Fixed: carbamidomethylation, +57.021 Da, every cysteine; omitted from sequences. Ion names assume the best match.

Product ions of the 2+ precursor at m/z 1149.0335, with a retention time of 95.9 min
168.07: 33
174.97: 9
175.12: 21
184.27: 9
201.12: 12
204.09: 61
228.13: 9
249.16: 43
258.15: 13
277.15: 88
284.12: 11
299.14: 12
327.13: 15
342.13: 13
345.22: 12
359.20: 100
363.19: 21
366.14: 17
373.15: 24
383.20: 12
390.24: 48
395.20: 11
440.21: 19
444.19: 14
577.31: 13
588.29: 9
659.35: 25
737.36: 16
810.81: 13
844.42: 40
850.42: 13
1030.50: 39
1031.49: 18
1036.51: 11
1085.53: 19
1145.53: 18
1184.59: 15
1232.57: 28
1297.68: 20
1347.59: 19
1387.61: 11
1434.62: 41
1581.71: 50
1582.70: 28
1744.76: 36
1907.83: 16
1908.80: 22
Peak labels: 175.12 [y1] | 359.20 [y3] | 659.35 [y7] | 844.42 [y9] | 1581.71 [y15] | 1744.76 [y16] | 1907.83 [y17] | 277.15 [b2] | 390.24 [b3] | 249.16 [a2] | 228.13 [K[Acetyl]G internal] | 299.14 [YY-28 internal] | 327.13 [YY internal] | 440.21 [LYY internal]
Proposed peptide: YLLYYYSDSDK[Acetyl]GQGSGVPSR 0.35
Measured neutral mass: 2296.052 Da

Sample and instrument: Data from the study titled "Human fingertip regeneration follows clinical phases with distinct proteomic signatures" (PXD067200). Sample organism: Homo sapiens. The sample: material: wound fluid; clinical group: fingertip amputation wound; treatment: silicone finger cap. Proteins were digested with trypsin. Mass spectrometer: Q Exactive HF.